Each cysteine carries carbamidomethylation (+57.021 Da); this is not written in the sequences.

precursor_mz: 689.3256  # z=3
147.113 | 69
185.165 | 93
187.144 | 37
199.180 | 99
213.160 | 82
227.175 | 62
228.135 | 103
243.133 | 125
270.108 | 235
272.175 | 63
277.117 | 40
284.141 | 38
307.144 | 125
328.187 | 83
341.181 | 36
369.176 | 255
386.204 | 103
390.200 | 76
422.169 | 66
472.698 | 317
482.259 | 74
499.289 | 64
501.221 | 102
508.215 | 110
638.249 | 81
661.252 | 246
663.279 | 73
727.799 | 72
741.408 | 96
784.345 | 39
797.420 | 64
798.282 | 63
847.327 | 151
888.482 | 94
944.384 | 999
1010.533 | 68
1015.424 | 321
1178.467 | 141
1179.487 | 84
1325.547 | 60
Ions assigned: 147.113 y1 | 185.165 internal VL-CO | 199.180 internal LI-CO | 213.160 internal VL | 227.175 internal LI | 243.133 internal IE | 270.108 b2-NH3 | 277.117 internal EF | 284.141 internal PW | 307.144 y2 | 328.187 internal DVL | 369.176 b3-NH3 | 386.204 b3 | 390.200 internal IEF | 472.698 y7++ | 482.259 b4-NH3 | 499.289 b4 | 501.221 y4 | 508.215 y8++ | 638.249 internal PWCGH | 661.252 y5 | 663.279 y10++ | 727.799 y11++ | 741.408 b6 | 784.345 y12++ | 798.282 internal PWCGHC | 847.327 y6 | 888.482 b7 | 944.384 y7 | 1015.424 y8 | 1178.467 y9 | 1325.547 y10
Match: [Carbamyl]-KDVLIEFYAPWCGHCK (prob. 99%)
Monoisotopic mass: 2064.9550 Da
Explained intensity: 90%
Neutral mass: 2064.955 Da
Residues whose order the peaks leave open: K1-V3, G13-H14

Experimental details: Origin (species): Homo sapiens. Sample conditions: strain: LoVo. The technique used to fragment the peptides was HCD.